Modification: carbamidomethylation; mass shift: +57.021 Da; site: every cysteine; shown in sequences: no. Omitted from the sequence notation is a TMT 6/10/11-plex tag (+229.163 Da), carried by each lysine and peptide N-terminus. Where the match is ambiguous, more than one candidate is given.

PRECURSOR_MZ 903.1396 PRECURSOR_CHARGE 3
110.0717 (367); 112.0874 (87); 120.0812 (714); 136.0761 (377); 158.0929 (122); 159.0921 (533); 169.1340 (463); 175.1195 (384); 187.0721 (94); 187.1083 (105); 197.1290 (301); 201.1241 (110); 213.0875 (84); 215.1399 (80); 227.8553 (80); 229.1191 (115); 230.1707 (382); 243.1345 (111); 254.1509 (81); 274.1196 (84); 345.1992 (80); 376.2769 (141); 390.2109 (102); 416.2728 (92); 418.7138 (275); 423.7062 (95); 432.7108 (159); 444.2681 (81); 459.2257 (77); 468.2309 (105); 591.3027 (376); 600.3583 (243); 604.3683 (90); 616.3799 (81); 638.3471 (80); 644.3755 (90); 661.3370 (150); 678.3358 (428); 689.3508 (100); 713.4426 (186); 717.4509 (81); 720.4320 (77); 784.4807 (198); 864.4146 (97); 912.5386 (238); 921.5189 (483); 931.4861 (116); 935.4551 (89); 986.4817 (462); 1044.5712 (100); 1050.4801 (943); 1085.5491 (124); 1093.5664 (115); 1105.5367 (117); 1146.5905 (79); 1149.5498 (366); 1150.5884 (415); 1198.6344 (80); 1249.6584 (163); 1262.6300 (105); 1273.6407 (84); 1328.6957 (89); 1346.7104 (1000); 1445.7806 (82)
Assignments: 175.1195 (y1), 390.2109 (y4), 616.3799 (y6), 921.5189 (y9), 1093.5664 (y11), 1150.5884 (y12), 1249.6584 (y13), 1346.7104 (y14), 1445.7806 (y15), 345.1992 (b1), 444.2681 (b2), 591.3027 (b3), 678.3358 (b4), 864.4146 (b5), 935.4551 (b6), 1050.4801 (b7), 1149.5498 (b8), 1262.6300 (b9), 158.0929 (y1-NH3), 1328.6957 (y14-H2O), 986.4817 (b7-CH4SO), 1085.5491 (b8-CH4SO), 1198.6344 (b9-CH4SO), 416.2728 (a2), 169.1340 (internal VP-CO), 187.0721 (internal AD), 197.1290 (internal VP), 201.1241 (internal LS), 254.1509 (internal PVG), 274.1196 (internal SW), 112.0874 (imm R-NH3), 120.0812 (imm F), 159.0921 (imm W), 230.1707 (intact tag)
Assignment: DVM[Oxidation]SWADVIVPVGGDGTFLLSAGR
Posterior probability: 99%
Formula: C118[13C]4H192N29[15N]O37S | Protein: NAD kinase 2, mitochondrial (Nadk2, A0A0B4KEG0) | Residues: 106-129 | Order not fixed by the main ion series: G14-D15, G16-F18, S21-G23

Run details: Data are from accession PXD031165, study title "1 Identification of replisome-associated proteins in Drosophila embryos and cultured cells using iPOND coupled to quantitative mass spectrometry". The biological material was derived from Drosophila melanogaster. Recorded for this sample: extract: iPOND streptavidin pull-down of EdU-labelled nascent chromatin; multiplexed conditions: EdU pulse and thymidine chase replicates. Proteolytic enzyme: trypsin. Fragmentation: HCD.